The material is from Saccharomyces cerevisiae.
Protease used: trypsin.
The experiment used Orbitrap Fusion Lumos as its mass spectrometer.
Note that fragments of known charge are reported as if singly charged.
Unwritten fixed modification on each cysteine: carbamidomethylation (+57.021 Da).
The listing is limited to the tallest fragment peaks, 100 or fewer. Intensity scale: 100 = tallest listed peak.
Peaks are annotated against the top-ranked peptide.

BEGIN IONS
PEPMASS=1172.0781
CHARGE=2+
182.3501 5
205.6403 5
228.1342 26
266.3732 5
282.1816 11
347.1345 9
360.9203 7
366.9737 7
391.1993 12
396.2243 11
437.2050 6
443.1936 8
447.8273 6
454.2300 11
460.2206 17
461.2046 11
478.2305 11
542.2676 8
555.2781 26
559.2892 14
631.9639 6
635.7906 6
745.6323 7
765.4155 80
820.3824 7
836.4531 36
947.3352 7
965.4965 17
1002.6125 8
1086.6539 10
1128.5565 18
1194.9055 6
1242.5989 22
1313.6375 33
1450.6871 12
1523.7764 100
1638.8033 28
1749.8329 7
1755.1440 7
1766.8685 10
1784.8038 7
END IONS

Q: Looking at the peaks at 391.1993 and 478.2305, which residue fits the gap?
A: Peak-to-peak difference 87.0312; matches serine (S), residue mass 87.0320.

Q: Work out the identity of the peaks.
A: 454.2300 -> y4 | 555.2781 -> y5 +T | 765.4155 -> y7 +PI | 836.4531 -> y8 +A | 965.4965 -> y9 +E | 1128.5565 -> y10 +Y | 1242.5989 -> y11 +N | 1313.6375 -> y12 +A | 1523.7764 -> y14 +PI | 1638.8033 -> y15 +D | 1766.8685 -> y16 +Q | 228.1342 -> b2 +LN | 391.1993 -> b3 +Y | 478.2305 -> b4 +S | 820.3824 -> b7 +VQD | 437.2050 -> y4-NH3 | 1749.8329 -> y16-NH3 | 460.2206 -> b4-H2O | 461.2046 -> b4-NH3 | 559.2892 -> b5-H2O | 282.1816 -> PIA internal | 396.2243 -> PIAN internal

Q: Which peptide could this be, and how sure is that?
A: LNYSVQDPIANYEAPITSGYK 99%

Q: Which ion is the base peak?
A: Assignment for m/z 1523.7764: y14, i.e. the last 14 residues (PIANYEAPITSGYK), charge 1+.

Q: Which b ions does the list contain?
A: b2, b3, b4 and b7.